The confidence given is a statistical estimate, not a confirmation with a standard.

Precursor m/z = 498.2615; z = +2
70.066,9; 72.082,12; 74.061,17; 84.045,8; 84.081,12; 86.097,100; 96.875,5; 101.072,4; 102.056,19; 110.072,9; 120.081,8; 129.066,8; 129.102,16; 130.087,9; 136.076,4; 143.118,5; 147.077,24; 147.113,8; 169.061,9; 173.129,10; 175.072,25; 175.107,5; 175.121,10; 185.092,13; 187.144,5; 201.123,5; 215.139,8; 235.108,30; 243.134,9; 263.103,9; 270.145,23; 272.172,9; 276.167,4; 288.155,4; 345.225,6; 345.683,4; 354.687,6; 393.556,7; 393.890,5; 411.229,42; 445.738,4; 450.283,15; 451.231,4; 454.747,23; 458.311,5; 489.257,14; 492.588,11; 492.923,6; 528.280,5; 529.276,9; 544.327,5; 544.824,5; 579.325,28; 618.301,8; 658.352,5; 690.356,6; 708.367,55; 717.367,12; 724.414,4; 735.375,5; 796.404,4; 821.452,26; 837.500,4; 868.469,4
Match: SSLEEFRK (very strong, 99%)
Formula: C43H70N12O15
Mass error: +0.1 ppm
Cleavages seen: 6 of 7
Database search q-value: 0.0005
Precursor neutral mass: 994.508 Da
Cleavage: one end was not made by the enzyme
Order not fixed by the main ion series: F6-R7
Peak annotations: immonium L/I = 86.10; y5 = 708.37; y6^2 = 411.23; y4 = 579.33; y6 = 821.45; b2 = 175.07; a2 = 147.08; y7^2 = 454.75; b3-18 = 270.15; immonium E = 102.06; y1-18 = 129.10; y3 = 450.28; precursor-18^2 = 489.26; immonium K-17 = 84.08; internal SL-28 = 173.13; y1-17 = 130.09; internal LE = 243.13; immonium F = 120.08; y1 = 147.11; internal LE-28 = 215.14; immonium E-18 = 84.05; y5^2 = 354.69; y5-18 = 690.36; internal SL = 201.12; b3 = 288.16; y5-18^2 = 345.68; y7-18^2 = 445.74

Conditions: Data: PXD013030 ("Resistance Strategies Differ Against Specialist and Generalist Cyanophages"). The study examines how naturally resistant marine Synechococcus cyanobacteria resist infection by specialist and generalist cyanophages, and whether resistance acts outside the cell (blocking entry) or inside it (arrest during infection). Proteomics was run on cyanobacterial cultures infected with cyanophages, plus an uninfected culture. The digestion used trypsin. The spectra come from Q Exactive, and fragmentation was by HCD.